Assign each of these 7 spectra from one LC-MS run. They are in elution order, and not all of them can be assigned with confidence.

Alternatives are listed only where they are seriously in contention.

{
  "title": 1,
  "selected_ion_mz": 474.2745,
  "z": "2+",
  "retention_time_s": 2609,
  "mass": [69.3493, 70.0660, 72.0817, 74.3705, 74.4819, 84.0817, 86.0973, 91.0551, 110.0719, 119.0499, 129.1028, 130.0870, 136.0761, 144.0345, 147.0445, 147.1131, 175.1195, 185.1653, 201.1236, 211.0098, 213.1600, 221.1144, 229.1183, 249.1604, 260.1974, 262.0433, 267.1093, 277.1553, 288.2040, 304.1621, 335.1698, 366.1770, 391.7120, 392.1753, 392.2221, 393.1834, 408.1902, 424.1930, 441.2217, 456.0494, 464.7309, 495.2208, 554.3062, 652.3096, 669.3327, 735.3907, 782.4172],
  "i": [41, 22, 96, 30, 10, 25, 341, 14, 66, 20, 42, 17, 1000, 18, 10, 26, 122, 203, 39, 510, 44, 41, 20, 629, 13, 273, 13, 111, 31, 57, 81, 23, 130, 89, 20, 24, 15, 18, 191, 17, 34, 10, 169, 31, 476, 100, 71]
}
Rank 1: VIGSTQ[+0.9840]TIK (prob. 0.30)
Observed mass: 946.534 Da
Identified fragments:
  72.0817 imm(V)
  84.0817 imm(K-NH3)
  86.0973 imm(L/I)
  129.1028 y1-H2O
  130.0870 y1-NH3
  147.1131 y1
  185.1653 a2
  213.1600 b2
  260.1974 y2
  735.3907 y7

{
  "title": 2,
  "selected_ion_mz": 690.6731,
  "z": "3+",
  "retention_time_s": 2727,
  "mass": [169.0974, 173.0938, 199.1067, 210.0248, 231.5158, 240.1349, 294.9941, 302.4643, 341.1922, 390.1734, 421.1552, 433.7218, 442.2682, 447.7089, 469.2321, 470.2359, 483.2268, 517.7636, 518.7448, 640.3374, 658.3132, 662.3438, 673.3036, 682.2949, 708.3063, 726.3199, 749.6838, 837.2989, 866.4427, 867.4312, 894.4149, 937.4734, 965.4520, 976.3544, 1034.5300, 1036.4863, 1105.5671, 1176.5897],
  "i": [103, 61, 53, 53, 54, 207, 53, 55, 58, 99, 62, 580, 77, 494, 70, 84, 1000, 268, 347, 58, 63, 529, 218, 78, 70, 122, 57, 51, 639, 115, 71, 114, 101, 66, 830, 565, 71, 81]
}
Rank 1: HRDDTTPAAAPAPQ[+0.9840]GLEHGK (prob. 0.85)
Intensity explained: 78%
Protein: FAD-linked sulfhydryl oxidase ALR (Gfer, P56213)
Species: Mus musculus
Observed mass: 2068.997 Da
Identified fragments:
  169.0974 int. PA
  199.1067 int. TP
  240.1349 int. PAA
  341.1922 y3
  433.7218 y8^2+
  447.7089 b8^2+
  469.2321 y9^2+
  470.2359 y4
  483.2268 b9^2+
  517.7636 y10^2+
  518.7448 b10^2+
  640.3374 y6
  708.3063 b6-H2O
  726.3199 b6
  866.4427 y8
  894.4149 b8
  937.4734 y9
  965.4520 b9
  1034.5300 y10
  1036.4863 b10
  1105.5671 y11
  1176.5897 y12

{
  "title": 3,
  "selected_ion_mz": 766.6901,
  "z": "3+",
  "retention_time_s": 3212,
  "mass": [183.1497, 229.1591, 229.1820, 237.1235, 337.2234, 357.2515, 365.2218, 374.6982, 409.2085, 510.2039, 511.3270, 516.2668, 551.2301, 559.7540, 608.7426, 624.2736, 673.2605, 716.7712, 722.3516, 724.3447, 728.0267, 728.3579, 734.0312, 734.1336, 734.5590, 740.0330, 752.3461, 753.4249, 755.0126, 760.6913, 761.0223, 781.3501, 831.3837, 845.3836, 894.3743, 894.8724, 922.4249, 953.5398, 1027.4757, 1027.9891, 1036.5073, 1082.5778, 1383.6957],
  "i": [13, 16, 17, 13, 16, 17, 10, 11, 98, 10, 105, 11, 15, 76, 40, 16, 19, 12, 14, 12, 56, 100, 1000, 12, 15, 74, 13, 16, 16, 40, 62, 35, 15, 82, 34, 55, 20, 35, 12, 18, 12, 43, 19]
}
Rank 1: GRYRSQS[+79.9663]GEDESLNQPGPIK (prob. 0.90) / GRYRS[+79.9663]QSGEDESLNQPGPIK (prob. 0.10)
Same sequence; the site is what is uncertain.
Intensity explained: 81%
Protein: Peroxisomal ATPase PEX1 (Pex1, Q5BL07)
Species: Mus musculus
Observed mass: 2297.048 Da
Identified fragments under the best match:
  357.2515 y3
  365.2218 int. PGPI
  374.6982 b6^2+
  409.2085 b7-H3PO4^2+
  511.3270 y5
  516.2668 b4-NH3
  551.2301 b9^2+
  559.7540 b10-H3PO4^2+
  608.7426 b10^2+
  624.2736 b11-H3PO4^2+
  673.2605 b11^2+
  716.7712 b12^2+
  724.3447 b13-H3PO4^2+
  734.0312 parent-H3PO4^3+
  753.4249 y7
  760.6913 parent-H2O^3+
  761.0223 parent-NH3^3+
  781.3501 b14-H3PO4^2+
  845.3836 b15-H3PO4^2+
  894.3743 b15^2+
  894.8724 b15^2+ isotope
  922.4249 b17-H3PO4^2+
  953.5398 y9
  1027.4757 b19-H3PO4^2+
  1082.5778 y10
  1383.6957 y13

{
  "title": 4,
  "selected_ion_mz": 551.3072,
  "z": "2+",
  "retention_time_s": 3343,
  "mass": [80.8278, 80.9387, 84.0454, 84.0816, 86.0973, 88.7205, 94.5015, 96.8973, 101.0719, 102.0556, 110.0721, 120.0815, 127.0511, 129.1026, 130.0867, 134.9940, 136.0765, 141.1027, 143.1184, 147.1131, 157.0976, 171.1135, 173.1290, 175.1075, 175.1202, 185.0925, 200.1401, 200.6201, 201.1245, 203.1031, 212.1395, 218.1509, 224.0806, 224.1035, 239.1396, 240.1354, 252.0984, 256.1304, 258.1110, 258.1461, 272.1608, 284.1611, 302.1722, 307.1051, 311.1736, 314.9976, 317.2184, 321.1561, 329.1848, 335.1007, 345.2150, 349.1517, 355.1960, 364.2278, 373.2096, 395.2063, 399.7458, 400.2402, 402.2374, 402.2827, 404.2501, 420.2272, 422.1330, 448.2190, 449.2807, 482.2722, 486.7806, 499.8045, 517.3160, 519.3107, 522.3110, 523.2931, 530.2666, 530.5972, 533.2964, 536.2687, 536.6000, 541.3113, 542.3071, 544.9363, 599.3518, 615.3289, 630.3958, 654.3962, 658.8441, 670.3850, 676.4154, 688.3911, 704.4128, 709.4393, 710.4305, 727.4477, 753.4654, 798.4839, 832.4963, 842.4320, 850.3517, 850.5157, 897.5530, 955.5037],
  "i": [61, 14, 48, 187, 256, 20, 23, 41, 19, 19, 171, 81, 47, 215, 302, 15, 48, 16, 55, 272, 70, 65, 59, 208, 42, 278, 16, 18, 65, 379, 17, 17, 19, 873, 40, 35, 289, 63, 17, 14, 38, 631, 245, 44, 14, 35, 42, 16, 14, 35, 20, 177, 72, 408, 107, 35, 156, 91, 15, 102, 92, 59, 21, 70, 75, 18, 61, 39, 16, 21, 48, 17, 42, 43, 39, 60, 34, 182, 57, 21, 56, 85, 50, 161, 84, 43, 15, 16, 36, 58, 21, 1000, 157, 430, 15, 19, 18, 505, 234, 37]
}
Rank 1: N[-17.0265]GPPVIHSGIK (prob. 0.70)
Observed mass: 1100.600 Da
Identified fragments:
  84.0816 imm(K-NH3)
  86.0973 imm(L/I)
  110.0721 imm(H)
  127.0511 a2
  129.1026 y1-H2O
  130.0867 y1-NH3
  147.1131 y1
  224.1035 a3
  240.1354 int. SGI-H2O
  252.0984 b3
  258.1461 int. SGI
  317.2184 y3
  321.1561 a4
  349.1517 b4
  395.2063 int. IHSG
  404.2501 y4
  420.2272 a5
  448.2190 b5
  523.2931 y5-H2O
  541.3113 y5
  542.3071 parent-H2O^2+
  654.3962 y6
  753.4654 y7
  832.4963 y8-H2O
  850.5157 y8
  955.5037 b10

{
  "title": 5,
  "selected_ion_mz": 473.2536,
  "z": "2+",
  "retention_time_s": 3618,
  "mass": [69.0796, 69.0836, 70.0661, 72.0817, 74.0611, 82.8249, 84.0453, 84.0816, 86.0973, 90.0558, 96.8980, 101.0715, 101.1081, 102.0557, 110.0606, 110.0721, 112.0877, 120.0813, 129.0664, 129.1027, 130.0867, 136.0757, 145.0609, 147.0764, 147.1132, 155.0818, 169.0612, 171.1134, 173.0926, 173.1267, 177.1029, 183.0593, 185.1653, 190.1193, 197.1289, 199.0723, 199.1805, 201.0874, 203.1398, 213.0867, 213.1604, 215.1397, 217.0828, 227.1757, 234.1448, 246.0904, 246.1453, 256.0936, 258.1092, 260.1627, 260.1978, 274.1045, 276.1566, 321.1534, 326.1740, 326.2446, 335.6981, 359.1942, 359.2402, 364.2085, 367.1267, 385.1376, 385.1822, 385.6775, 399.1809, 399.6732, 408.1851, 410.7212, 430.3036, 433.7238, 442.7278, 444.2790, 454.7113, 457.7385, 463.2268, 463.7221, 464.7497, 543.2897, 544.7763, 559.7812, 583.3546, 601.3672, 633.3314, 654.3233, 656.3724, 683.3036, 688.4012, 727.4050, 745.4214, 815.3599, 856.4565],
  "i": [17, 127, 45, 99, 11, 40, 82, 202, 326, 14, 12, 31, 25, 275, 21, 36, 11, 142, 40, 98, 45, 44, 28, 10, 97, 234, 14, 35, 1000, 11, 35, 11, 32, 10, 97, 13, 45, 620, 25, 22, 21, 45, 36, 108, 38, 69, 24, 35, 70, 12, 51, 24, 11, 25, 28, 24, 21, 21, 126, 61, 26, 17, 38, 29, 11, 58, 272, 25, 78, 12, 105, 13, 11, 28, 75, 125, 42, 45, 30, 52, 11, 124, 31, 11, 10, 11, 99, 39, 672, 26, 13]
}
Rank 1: AEGSEIRLA (prob. 0.98)
Intensity explained: 53%
Protein: Protein disulfide-isomerase (P4hb, P09103)
Species: Mus musculus
Observed mass: 944.493 Da
Peptide ends: one end was not made by the enzyme
Identified fragments:
  84.0453 imm(E-H2O)
  86.0973 imm(L/I)
  90.0558 y1
  102.0557 imm(E)
  112.0877 imm(R-NH3)
  145.0609 int. GS
  173.0926 a2
  199.0723 int. SE-H2O
  201.0874 b2
  203.1398 y2
  217.0828 int. SE
  256.0936 int. EGS-H2O
  258.1092 b3
  274.1045 int. EGS
  335.6981 y6-H2O^2+
  359.2402 y3
  364.2085 y7-H2O^2+
  583.3546 y5-H2O
  601.3672 y5
  688.4012 y6
  727.4050 y7-H2O
  745.4214 y7
  856.4565 b8

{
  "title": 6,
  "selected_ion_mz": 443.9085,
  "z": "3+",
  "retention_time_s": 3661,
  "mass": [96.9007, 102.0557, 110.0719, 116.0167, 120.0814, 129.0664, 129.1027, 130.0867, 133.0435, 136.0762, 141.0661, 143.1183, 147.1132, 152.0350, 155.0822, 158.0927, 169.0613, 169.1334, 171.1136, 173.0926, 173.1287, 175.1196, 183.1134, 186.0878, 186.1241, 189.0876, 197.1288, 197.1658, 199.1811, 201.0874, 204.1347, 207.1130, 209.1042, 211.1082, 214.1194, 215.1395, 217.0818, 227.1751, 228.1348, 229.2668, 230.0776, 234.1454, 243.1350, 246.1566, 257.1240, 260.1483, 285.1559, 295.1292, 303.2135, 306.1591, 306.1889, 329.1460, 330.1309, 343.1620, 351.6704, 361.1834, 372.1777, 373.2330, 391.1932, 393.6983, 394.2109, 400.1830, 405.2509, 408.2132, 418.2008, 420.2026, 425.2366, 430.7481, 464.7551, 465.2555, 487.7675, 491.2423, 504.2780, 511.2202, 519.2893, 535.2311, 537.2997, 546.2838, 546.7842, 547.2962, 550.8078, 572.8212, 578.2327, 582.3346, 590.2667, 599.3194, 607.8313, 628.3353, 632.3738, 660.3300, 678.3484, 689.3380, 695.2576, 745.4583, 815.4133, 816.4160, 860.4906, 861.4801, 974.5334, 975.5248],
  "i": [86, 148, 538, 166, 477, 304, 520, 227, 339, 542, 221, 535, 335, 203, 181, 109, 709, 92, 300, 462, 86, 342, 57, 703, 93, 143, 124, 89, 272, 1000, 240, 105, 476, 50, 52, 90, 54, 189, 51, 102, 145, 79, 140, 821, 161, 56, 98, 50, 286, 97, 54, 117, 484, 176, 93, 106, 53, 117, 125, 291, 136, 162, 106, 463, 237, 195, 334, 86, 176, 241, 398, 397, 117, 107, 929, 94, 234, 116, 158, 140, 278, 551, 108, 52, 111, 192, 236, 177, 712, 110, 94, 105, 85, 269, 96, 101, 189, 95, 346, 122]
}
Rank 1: GQAVNDLITN[+0.9840]RK (prob. 0.98)
Intensity explained: 33%
Protein: Carboxylesterase 1F (Ces1f, Q91WU0)
Species: Mus musculus
Observed mass: 1328.704 Da
Identified fragments:
  129.1027 y1-H2O
  130.0867 y1-NH3
  147.1132 y1
  158.0927 a2
  169.0613 b2-NH3
  186.0878 b2
  257.1240 b3
  260.1483 y4^2+
  285.1559 int. AVN
  303.2135 y2
  329.1460 int. VND
  343.1620 int. NDL
  373.2330 y6^2+
  400.1830 int. AVND
  430.7481 y7^2+
  487.7675 y8^2+
  519.2893 y4
  537.2997 y9^2+
  572.8212 y10^2+
  628.3353 y11-NH3^2+
  632.3738 y5
  745.4583 y6
  860.4906 y7
  974.5334 y8

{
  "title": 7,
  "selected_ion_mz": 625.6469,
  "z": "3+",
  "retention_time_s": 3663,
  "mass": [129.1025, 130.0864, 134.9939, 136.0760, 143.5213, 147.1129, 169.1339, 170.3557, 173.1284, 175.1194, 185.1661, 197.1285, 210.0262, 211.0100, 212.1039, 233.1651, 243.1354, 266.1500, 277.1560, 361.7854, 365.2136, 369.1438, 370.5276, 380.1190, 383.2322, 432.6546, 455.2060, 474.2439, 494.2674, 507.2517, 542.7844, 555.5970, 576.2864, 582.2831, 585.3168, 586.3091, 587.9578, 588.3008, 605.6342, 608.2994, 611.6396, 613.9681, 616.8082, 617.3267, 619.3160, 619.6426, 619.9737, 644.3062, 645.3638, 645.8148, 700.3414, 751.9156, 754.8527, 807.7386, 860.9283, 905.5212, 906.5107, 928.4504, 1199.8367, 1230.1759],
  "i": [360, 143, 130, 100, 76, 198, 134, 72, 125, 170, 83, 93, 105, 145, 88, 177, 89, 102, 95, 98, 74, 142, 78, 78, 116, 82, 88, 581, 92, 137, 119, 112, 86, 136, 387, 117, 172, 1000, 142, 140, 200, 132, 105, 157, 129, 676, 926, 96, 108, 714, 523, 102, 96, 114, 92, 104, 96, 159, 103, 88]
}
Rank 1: IPRW[+31.9898]DLDRFHGTSSR (prob. 0.90)
Intensity explained: 51%
Protein: Carbamoyl-phosphate synthase [ammonia], mitochondrial (Cps1, Q8C196)
Species: Mus musculus
Observed mass: 1873.919 Da
Identified fragments:
  175.1194 y1
  474.2439 y8^2+
  507.2517 y5
  542.7844 b8^2+
  585.3168 b4
  587.9578 y14^3+
  588.3008 y10^2+
  619.6426 parent-H2O^3+
  619.9737 parent-NH3^3+
  644.3062 y6
  645.8148 y11^2+
  700.3414 b5
  754.8527 y12^2+
  928.4504 b7

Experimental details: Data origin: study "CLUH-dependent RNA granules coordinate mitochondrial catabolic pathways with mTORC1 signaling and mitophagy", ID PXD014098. The origin of the sample is Mus musculus. Sample conditions: material: primary hepatocytes; genotype: liver-specific Cluh knockout. Peptides were generated by digestion with trypsin. Setup: Q Exactive, HCD.